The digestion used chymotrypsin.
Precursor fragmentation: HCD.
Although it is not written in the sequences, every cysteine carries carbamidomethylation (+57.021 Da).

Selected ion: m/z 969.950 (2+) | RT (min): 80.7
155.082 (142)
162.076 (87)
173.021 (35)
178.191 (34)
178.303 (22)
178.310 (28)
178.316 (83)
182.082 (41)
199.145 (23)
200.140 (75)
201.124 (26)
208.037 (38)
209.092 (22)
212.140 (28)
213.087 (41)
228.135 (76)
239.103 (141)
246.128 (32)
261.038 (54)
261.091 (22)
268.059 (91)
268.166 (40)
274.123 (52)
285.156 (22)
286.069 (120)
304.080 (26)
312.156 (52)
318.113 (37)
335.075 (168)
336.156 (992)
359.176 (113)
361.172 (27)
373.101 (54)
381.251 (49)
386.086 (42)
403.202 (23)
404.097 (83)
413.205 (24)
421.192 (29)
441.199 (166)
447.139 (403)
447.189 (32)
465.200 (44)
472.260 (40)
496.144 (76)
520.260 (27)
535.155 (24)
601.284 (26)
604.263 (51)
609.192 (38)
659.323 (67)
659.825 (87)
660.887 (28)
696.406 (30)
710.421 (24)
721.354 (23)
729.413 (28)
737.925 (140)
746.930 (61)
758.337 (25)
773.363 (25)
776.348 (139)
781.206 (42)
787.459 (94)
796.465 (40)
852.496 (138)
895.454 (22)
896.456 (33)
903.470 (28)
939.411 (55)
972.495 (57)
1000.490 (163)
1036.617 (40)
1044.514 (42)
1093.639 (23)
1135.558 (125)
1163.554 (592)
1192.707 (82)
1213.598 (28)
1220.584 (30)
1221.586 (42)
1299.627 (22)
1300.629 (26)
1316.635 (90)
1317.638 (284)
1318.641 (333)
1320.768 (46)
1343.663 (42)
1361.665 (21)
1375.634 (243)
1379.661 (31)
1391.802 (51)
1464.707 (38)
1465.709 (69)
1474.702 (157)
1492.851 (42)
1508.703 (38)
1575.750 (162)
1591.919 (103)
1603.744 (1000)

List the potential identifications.
MEGIEGRQVYPDVEPGY
Est. probability: 99%
Alternatives: none

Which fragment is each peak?
* 182.08 = y1 +Y
* 239.10 = y2 +G
* 336.16 = y3 +P
* 465.20 = y4 +E
* 776.35 = y7 +PDV
* 939.41 = y8 +Y
* 1379.66 = y12
* 1508.70 = y13 +E
* 261.09 = b2 +ME
* 318.11 = b3 +G
* 773.36 = b7
* 1000.49 = b9 +QV
* 1163.55 = b10 +Y
* 1375.63 = b12 +PD
* 1474.70 = b13 +V
* 1603.74 = b14 +E
* 447.19 = y4-H2O
* 758.34 = y7-H2O
* 972.50 = a9
* 1135.56 = a10
* 1575.75 = a14
* 155.08 = int PG
* 200.14 = int QV-CO
* 213.09 = int PD
* 228.14 = int QV
* 312.16 = int PDV
* 441.20 = int PDVE

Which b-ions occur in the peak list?
b2, b3, b7, b9, b10, b12, b13 and b14.